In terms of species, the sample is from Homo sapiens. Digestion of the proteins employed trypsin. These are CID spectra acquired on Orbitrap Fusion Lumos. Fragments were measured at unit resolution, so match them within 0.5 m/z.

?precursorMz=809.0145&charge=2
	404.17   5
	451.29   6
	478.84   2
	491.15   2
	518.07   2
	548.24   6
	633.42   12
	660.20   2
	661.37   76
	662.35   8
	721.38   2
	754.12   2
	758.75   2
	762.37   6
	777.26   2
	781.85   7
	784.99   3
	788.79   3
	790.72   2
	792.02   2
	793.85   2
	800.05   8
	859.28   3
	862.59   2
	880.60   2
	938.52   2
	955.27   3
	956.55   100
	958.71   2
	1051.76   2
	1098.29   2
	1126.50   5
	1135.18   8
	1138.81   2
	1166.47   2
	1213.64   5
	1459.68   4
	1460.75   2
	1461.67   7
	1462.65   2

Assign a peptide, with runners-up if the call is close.
- (+304.21)-VSGIPPPTLK(+304.21) (confidence 0.99)

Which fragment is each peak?
956.55 y6 | 661.37 b4 | 633.42 a4 | 662.35 b4 iso1 | 800.05 precursor-H2O++ | 548.24 b3 | 762.37 y4 | 451.29 y1 | 404.17 b1 | 1213.64 y9 | 1126.50 y8 | 491.15 b2 | 1166.47 b9 | 938.52 y6-H2O